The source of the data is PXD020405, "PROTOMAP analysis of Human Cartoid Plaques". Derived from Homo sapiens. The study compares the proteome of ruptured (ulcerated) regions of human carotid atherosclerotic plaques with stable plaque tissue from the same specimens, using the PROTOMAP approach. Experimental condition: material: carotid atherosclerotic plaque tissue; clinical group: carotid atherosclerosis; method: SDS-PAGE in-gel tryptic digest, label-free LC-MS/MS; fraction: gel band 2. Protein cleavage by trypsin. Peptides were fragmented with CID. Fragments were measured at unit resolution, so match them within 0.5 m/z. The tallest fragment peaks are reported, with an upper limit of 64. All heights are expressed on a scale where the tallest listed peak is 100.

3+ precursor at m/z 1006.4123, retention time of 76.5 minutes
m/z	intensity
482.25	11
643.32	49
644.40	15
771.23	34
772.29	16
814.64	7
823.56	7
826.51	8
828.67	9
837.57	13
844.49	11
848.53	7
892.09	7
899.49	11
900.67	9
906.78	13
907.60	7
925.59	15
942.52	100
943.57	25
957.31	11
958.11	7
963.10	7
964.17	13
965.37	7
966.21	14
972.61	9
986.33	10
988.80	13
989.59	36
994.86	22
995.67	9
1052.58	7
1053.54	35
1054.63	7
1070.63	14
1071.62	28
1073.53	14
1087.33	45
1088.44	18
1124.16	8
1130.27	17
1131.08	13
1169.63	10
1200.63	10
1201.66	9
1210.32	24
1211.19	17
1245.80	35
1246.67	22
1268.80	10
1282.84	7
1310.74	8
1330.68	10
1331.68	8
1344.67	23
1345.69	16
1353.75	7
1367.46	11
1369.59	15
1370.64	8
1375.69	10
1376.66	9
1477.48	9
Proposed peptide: LGNNEAC[+57.0215]SSC[+57.0215]HC[+57.0215]SPVGSLSTQC[+71.0371]DSYGR
Confidence: fairly high, 85%
Modified residues: carbamidomethylation on C7, carbamidomethylation on C10, carbamidomethylation on C12 and propionamide on C22; Molecular formula: C117H185N39O47S4; Monoisotopic mass: 3016.2168 Da; Bond coverage: 11 of 26; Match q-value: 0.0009; From protein: Laminin subunit gamma-1 (LAMC1, P11047); Protein's organism: Homo sapiens; Observed mass: 3016.215 Da; Order not fixed by the main ion series: L1-N3, N4-E5, A6-C7, S8-C12, P14-V15, G16-S17, S19-T20, C22-D23, S24-R27
Identified fragments: 482.25 [y4], 771.23 [y6 +C[+71.0371]D], 899.49 [y7 +Q], 1087.33 [y9 +ST], 1200.63 [y10 +L], 1344.67 [y12 +GS], 814.64 [y15++ +SPV], 1130.27 [y20++], 1245.80 [y22++ +AC[+57.0215]], 1367.46 [y24++ +NE], 1477.48 [b13], 837.57 [b15++ +PV], 966.21 [b18++ +GSL], 1124.16 [b21++ +STQ], 1268.80 [b23++ +C[+71.0371]D], 772.29 [y6 isotope], 1088.44 [y9 isotope], 1201.66 [y10 isotope], 1345.69 [y12 isotope]